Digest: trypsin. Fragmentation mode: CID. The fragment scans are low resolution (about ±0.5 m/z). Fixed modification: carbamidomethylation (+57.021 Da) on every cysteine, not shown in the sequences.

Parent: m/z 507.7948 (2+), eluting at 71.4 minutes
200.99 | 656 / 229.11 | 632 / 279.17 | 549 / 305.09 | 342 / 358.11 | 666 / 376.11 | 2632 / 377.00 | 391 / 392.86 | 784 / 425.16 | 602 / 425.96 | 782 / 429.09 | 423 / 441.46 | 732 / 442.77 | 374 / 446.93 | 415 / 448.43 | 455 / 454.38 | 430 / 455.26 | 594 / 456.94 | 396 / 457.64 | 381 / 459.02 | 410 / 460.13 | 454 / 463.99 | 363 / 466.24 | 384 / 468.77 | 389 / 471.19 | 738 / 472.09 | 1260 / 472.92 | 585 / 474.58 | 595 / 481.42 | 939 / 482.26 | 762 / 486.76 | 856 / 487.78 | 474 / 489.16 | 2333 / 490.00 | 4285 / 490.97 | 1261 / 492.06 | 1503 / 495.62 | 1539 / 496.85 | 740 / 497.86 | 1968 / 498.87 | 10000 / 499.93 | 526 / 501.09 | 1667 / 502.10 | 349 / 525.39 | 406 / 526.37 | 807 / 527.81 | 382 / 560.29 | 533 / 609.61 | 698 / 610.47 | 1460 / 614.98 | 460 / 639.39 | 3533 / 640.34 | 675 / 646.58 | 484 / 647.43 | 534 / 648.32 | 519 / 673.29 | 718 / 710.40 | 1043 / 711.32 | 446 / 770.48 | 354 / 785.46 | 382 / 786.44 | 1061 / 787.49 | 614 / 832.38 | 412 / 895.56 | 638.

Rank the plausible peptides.
LLIDALAGQT, very high

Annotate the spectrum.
{"y3": 305.09, "y4-H2O": 358.11, "y4": 376.11, "y4 M+1": 377.00, "b4": 455.26, "y5-H2O": 471.19, "y5": 489.16, "parent-H2O++": 498.87, "b5": 526.37, "y6": 560.29, "b6": 639.39, "b6 M+1": 640.34, "b7": 710.40, "b7 M+1": 711.32, "b9": 895.56}

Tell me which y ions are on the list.
y3, y4, y5 and y6.